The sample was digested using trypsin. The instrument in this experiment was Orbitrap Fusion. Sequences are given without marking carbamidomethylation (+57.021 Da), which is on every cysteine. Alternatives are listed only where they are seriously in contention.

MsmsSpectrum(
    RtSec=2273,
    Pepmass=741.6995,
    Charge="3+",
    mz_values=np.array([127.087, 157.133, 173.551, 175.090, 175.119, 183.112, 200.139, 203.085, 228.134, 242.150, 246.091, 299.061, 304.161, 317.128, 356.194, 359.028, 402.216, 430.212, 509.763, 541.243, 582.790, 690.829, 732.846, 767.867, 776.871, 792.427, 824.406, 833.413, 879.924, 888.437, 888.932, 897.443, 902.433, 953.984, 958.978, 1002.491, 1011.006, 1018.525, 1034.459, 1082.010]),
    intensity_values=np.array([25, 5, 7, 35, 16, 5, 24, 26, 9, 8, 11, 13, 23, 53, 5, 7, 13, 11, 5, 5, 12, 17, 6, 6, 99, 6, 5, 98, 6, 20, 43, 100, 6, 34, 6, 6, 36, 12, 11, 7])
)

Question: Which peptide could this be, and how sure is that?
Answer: AMNIQLATSEISNFRNEER - 99%

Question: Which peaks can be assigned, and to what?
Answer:
y1: 175.12
y2: 304.16
y9++: 582.79
y11++: 690.83
y13++: 776.87
y14++: 833.41
y15++: 897.44
y16++: 953.98
y17++: 1011.01
b2: 203.09
b3: 317.13
b4: 430.21
y8-NH3: 1034.46
y12-NH3++: 732.85
y13-H2O++: 767.87
y14-H2O++: 824.41
y15-H2O++: 888.44
y15-NH3++: 888.93
y17-NH3++: 1002.49
b5-NH3: 541.24
a2: 175.09
a4: 402.22
int(NI-CO): 200.14
int(NI): 228.13
int(IQ): 242.15
int(MN): 246.09
int(NIQ): 356.19

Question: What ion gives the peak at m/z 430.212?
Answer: m/z 430.212 is due to b4, that is, the first 4 residues (AMNI), charge 1+.

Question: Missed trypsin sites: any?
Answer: 1, located after R15.

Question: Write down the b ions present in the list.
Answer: b2, b3 and b4.